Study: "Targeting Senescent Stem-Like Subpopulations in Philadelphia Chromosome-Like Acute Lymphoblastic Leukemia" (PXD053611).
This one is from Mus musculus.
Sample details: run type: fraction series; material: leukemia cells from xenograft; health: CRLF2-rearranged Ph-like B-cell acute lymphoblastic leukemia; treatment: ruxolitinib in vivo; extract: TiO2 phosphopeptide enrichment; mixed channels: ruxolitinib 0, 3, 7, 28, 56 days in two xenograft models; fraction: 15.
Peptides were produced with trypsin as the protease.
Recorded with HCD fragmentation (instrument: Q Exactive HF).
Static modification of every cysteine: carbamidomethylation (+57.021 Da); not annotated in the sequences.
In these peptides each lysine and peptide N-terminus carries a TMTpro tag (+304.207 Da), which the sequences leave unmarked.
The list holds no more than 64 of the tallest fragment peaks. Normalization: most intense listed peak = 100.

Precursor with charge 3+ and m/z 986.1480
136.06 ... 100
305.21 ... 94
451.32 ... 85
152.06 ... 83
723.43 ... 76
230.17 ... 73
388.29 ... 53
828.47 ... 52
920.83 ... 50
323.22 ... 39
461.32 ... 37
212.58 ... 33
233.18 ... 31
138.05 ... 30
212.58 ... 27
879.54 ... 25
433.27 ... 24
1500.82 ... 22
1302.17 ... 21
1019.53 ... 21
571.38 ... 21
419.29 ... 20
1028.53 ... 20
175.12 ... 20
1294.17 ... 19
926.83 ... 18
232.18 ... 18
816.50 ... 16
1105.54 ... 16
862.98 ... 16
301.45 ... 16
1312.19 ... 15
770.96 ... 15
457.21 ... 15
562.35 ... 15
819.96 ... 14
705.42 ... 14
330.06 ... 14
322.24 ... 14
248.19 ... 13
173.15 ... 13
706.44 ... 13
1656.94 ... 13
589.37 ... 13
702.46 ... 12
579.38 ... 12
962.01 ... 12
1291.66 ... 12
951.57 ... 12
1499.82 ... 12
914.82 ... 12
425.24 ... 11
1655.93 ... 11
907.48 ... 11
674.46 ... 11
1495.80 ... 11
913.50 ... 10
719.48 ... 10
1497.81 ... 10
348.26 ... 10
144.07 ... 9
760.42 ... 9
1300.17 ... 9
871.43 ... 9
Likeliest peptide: RQINYKEDS(+79.97)ES(+79.97)DGSQK (65%); else RQINYKEDS(+79.97)ESDGS(+79.97)QK (30%)
Assigned peaks for the leading candidate: 451.32 = y1+; 579.38 = y2+; 723.43 = y4+; 461.32 = b1+; 589.37 = b2+; 702.46 = b3+; 816.50 = b4+; 706.44 = b6++; 770.96 = b7++; 1655.93 = b8+; 828.47 = b8++; 562.35 = y2-NH3+; 705.42 = y4-H2O+; 907.48 = y6-H3PO4+; 819.96 = b8-NH3++; 862.98 = b9-H3PO4++; 674.46 = a3+; 305.21 = whole tag; 1656.94 = b8+ iso1